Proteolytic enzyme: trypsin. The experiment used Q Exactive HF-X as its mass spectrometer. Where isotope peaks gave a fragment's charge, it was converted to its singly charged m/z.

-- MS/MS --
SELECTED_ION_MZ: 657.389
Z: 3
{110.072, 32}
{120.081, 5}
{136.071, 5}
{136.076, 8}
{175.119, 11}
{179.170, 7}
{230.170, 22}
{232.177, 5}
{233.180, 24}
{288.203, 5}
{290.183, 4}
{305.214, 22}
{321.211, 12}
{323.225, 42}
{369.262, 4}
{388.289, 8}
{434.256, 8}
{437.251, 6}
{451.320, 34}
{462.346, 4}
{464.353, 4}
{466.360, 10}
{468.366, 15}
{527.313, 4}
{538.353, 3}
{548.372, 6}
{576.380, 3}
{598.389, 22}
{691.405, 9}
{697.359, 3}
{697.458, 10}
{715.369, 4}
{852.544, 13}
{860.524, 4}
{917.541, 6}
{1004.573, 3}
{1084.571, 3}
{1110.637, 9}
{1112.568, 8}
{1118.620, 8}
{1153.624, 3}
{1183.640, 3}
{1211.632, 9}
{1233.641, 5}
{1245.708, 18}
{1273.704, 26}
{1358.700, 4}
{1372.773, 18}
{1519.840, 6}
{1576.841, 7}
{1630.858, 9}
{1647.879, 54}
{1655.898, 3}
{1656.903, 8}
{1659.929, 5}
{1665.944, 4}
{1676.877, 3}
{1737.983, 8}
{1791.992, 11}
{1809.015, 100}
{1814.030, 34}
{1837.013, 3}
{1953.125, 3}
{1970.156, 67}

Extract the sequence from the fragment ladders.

With m/z 657.389 and charge 3+, the precursor has a neutral mass of 1969.145 Da.

y series, reading in from the C-terminus, initial value water plus a proton (19.018):
y1 451.320: +432.302 = K(+304.21)
y2 598.389: +147.069 = F
y3 697.458: +99.069 = V
y4 860.524: +163.066 = Y
y5 917.541: +57.017 = G
y6 1004.573: +87.032 = S
y7 1118.620: +114.047 = N
y8 1233.641: +115.021 = D
Subtract the last y ion from the whole peptide (MH+): 736.51 = K(+304.21) with the terminal +304.21

b series, N-terminal end first, starting from the mass of a proton (1.007):
b2 852.544: +851.537 = a gap that could be D + K(+304.21), after taking off the terminal +304.21
b(n) 1110.637: +258.093 = tentatively E + E
b(n) 1273.704: +163.067 = Y
b(n) 1372.773: +99.069 = V
b(n) 1519.840: +147.067 = F
MH+ - H2O - last b ion: 432.30 = K(+304.21)

(+304.21)-K(+304.21)DNSGYVFK(+304.21) is the matched peptide, and its calculated mass is 1969.145 Da.

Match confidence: very strong, 99%
Ion assignments: 1970.156 precursor, 451.320 y1, 1273.704 b6, 305.214 intact tag, 598.389 y2, 1372.773 b7, 1245.708 a6, 852.544 b2, 697.458 y3, 1110.637 b5, 136.076 immonium Y, 1118.620 y7, 917.541 y5, 1519.840 b8, 120.081 immonium F, 1233.641 y8, 527.313 b4 2+, 860.524 y4, 369.262 b1 2+, 1004.573 y6